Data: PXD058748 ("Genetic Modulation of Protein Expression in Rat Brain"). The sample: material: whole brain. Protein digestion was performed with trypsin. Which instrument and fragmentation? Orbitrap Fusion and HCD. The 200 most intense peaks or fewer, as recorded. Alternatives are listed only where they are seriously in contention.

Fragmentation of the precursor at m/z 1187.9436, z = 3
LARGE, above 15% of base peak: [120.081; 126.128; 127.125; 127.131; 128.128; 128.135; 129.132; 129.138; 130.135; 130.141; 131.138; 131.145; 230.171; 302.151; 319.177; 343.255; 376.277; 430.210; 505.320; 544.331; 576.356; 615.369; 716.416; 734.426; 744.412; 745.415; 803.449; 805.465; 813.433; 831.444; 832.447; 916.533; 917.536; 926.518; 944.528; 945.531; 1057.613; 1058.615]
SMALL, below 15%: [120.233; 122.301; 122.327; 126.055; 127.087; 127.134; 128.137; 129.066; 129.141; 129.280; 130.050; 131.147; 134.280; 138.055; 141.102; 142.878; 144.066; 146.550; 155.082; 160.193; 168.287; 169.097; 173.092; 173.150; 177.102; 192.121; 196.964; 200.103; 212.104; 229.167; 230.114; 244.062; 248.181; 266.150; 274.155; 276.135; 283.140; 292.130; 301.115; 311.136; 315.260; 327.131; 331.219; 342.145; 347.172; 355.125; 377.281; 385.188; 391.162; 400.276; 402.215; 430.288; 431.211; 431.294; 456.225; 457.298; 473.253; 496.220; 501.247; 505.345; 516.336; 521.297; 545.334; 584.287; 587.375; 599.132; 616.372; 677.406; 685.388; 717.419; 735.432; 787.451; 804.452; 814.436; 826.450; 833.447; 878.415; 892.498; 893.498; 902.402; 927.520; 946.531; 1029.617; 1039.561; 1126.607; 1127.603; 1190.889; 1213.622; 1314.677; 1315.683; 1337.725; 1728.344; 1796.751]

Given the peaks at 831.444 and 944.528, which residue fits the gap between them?
The residue matching the gap of 113.084 is leucine or isoleucine (L/I), residue mass 113.084.

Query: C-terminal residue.
Lysine, written K.

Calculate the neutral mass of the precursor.
Result 3560.809 Da; calc: (m/z − 1.00728) × 3.

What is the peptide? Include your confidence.
- (tmt)-LGGSAESLIPGFQATQGDAFATSSFSAGTAEK(tmt) 99%

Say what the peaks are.
120.081 = imm. F, 126.128 = reporter ion, 127.087 = int PG-CO, 127.125 = reporter ion, 127.131 = reporter ion, 127.134 = reporter ion, 128.128 = reporter ion, 128.135 = reporter ion, 128.137 = reporter ion, 129.066 = int AG, 129.132 = reporter ion, 129.138 = reporter ion, 129.141 = reporter ion, 130.135 = reporter ion, 130.141 = reporter ion, 131.138 = reporter ion, 131.145 = reporter ion, 131.147 = reporter ion, 155.082 = int PG, 173.092 = int AT, 200.103 = int QA, 212.104 = int TQ-H2O, 230.114 = int TQ, 230.171 = tag ion, 276.135 = int FQ, 301.115 = int QGD, 302.151 = int PGF, 315.260 = a1, 343.255 = b1, 347.172 = int FQA, 376.277 = y1, 377.281 = y1 isotope, 391.162 = int GDAF, 400.276 = b2, 430.210 = int PGFQ, 431.211 = int PGFQ isotope, 457.298 = b3, 501.247 = int PGFQA, 505.320 = y2, 516.336 = a4, 544.331 = b4, 545.334 = b4 isotope, 576.356 = y3, 587.375 = a5, 615.369 = b5, 616.372 = b5 isotope, 677.406 = y4, 716.416 = y5-H2O, 717.419 = y5-H2O isotope, 734.426 = y5, 735.432 = y5 isotope, 744.412 = b6, 745.415 = b6 isotope, 787.451 = y6-H2O, 803.449 = a7, 804.452 = a7 isotope, 805.465 = y6, 813.433 = b7-H2O, 814.436 = b7-H2O isotope, 831.444 = b7, 832.447 = b7 isotope, 833.447 = b7 2nd isotope, 892.498 = y7, 893.498 = y7 isotope, 916.533 = a8, 917.536 = a8 isotope, 926.518 = b8-H2O, 927.520 = b8-H2O isotope, 944.528 = b8, 945.531 = b8 isotope, 946.531 = b8 2nd isotope, 1029.617 = a9, 1039.561 = y8, 1057.613 = b9, 1058.615 = b9 isotope, 1126.607 = y9, 1127.603 = y9 isotope, 1213.622 = y10, 1314.677 = y11, 1315.683 = y11 isotope

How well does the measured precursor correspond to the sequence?
Expected m/z 1187.9420; deviation +1.4 ppm.

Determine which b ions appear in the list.
b1, b2, b3, b4, b5, b6, b7, b8 and b9.